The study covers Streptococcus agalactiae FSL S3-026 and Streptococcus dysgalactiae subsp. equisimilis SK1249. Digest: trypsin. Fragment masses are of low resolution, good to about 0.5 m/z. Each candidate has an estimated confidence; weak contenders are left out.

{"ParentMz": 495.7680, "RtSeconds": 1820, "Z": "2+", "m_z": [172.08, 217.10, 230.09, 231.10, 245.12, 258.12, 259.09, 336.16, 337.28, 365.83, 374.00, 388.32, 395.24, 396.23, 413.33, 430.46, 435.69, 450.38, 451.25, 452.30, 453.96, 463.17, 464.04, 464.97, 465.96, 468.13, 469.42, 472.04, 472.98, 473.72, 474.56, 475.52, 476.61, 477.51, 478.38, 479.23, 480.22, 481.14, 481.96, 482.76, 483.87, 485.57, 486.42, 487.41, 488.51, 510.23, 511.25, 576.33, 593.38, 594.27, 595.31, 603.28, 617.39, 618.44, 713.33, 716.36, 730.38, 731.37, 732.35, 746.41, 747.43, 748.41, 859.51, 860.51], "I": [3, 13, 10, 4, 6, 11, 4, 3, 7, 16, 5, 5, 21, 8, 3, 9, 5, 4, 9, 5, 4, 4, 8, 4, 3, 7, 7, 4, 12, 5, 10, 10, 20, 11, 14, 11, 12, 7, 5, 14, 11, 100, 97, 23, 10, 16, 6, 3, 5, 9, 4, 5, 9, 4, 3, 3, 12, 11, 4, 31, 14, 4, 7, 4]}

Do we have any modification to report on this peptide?
No modifications to list.

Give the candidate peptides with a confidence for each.
MLENDIKK
Confidence: almost certain, 98%

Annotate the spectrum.
388.32 y3, 617.39 y5, 746.41 y6, 859.51 y7, 430.46 y7++, 245.12 b2, 603.28 b5, 716.36 b6, 258.12 y2-NH3, 217.10 a2, 618.44 y5 isotope, 747.43 y6 isotope, 860.51 y7 isotope

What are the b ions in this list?
b2, b5 and b6.